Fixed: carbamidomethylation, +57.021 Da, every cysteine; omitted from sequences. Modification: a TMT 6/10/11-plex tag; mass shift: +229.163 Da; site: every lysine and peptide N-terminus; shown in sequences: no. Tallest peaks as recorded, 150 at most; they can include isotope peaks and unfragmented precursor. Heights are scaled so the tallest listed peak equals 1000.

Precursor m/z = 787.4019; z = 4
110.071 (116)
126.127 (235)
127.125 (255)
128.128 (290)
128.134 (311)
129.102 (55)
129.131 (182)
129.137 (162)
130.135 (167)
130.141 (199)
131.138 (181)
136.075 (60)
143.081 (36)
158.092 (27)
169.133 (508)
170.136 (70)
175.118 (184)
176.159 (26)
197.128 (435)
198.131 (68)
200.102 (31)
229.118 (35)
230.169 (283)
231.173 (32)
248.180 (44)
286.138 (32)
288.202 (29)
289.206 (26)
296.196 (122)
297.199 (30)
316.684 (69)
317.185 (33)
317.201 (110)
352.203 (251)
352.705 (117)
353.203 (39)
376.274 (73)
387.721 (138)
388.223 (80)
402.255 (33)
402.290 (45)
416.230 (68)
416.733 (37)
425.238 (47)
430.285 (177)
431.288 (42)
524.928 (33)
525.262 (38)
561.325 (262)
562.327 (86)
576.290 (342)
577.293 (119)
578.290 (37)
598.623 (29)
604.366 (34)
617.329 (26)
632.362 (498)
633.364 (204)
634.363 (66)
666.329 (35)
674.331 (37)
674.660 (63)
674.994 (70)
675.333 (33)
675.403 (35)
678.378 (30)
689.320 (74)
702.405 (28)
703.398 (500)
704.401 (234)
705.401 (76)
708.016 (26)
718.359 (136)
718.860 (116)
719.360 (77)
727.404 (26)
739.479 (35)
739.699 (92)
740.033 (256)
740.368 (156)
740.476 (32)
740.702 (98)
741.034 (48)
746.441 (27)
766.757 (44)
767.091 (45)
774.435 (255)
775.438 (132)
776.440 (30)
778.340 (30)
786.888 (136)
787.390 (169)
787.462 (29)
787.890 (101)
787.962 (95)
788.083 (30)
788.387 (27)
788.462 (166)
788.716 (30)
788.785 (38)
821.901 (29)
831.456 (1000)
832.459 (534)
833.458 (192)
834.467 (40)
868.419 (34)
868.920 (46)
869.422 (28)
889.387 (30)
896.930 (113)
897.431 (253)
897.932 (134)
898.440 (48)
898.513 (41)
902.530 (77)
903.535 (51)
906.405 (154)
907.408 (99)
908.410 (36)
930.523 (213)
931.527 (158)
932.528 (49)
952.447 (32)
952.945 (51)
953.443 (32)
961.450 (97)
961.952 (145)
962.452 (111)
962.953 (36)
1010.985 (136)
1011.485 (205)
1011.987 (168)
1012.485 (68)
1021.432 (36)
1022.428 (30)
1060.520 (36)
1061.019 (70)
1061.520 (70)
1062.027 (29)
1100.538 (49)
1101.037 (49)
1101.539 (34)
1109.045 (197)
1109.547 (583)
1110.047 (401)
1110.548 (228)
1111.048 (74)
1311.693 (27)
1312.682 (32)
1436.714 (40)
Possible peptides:
1. SIMAAAGVPVVEGYHGKDQSDQCLR (almost certain, 99%)
Theoretical neutral mass: 3145.6054 Da
Intensity explained: 72%
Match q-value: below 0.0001
Protein: Methylcrotonoyl-CoA carboxylase subunit alpha, mitochondrial (Mccc1, Q99MR8)
Species: Mus musculus
Measured neutral mass: 3145.578 Da
Residues the ladder does not order: G16-K17, Q19-D21, Q22-C23
Ions assigned:
* 110.07 = imm. H
* 126.13 = reporter ion
* 127.13 = reporter ion
* 128.13 = reporter ion
* 128.13 = reporter ion
* 129.13 = reporter ion
* 129.14 = reporter ion
* 130.14 = reporter ion
* 130.14 = reporter ion
* 131.14 = reporter ion
* 136.08 = imm. Y
* 143.08 = internal AA
* 158.09 = y1-NH3+
* 169.13 = internal VP-CO
* 170.14 = internal VP-CO 13C
* 175.12 = y1+
* 197.13 = internal VP
* 198.13 = internal VP 13C
* 200.10 = internal AAG
* 229.12 = internal VE
* 230.17 = cleaved tag
* 231.17 = cleaved tag 13C
* 286.14 = internal VEG
* 288.20 = y2+
* 296.20 = internal VPV
* 297.20 = internal VPV 13C
* 317.20 = b1+
* 402.29 = a2+
* 425.24 = internal PVVE
* 430.29 = b2+
* 431.29 = b2+ 13C
* 524.93 = y11+++
* 525.26 = y11+++ 13C
* 561.33 = b3+
* 562.33 = b3+ 13C
* 576.29 = y4+
* 577.29 = y4+ 13C
* 604.37 = a4+
* 632.36 = b4+
* 633.36 = b4+ 13C
* 634.36 = b4+ 13C2
* 674.33 = y15+++
* 674.66 = y15+++ 13C
* 674.99 = y15+++ 13C2
* 675.33 = y15+++ 13C3
* 675.40 = a5+
* 703.40 = b5+
* 704.40 = b5+ 13C
* 705.40 = b5+ 13C2
* 718.36 = y10++
* 718.86 = y10++ 13C
* 719.36 = y10++ 13C2
* 739.70 = y17+++
* 746.44 = a6+
* 774.44 = b6+
* 775.44 = b6+ 13C
* 776.44 = b6+ 13C2
* 831.46 = b7+
* 832.46 = b7+ 13C
* 833.46 = b7+ 13C2
* 834.47 = b7+ 13C3
* 868.42 = y12++
* 868.92 = y12++ 13C
* 869.42 = y12++ 13C2
* 889.39 = y7-NH3+
* 896.93 = y13++
* 902.53 = a8+
* 903.54 = a8+ 13C
* 906.41 = y7+
* 907.41 = y7+ 13C
* 908.41 = y7+ 13C2
* 930.52 = b8+
* 931.53 = b8+ 13C
* 932.53 = b8+ 13C2
* 952.45 = y14-H2O++
* 952.95 = y14-NH3++
* 953.44 = y14-NH3++ 13C
* 961.45 = y14++
* 961.95 = y14++ 13C
* 962.45 = y14++ 13C2
* 962.95 = y14++ 13C3
* 1010.99 = y15++
* 1011.49 = y15++ 13C
* 1011.99 = y15++ 13C2
* 1012.49 = y15++ 13C3
* 1021.43 = y8+
* 1022.43 = y8+ 13C
* 1060.52 = y16++
* 1061.02 = y16++ 13C
* 1061.52 = y16++ 13C2
* 1062.03 = y16++ 13C3
* 1100.54 = y17-NH3++
* 1101.04 = y17-NH3++ 13C
* 1101.54 = y17-NH3++ 13C2
* 1109.05 = y17++

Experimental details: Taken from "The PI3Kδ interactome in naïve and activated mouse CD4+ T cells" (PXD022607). Sample from Mus musculus. Recorded for this sample: material: CD4+ T cell blasts; extract: streptavidin affinity purification; mixed: p110δ-AviTag vs control pull-down, unstimulated vs TCR-stimulated. The proteins were cleaved with trypsin. Fragmentation: HCD; instrument: Q Exactive Plus.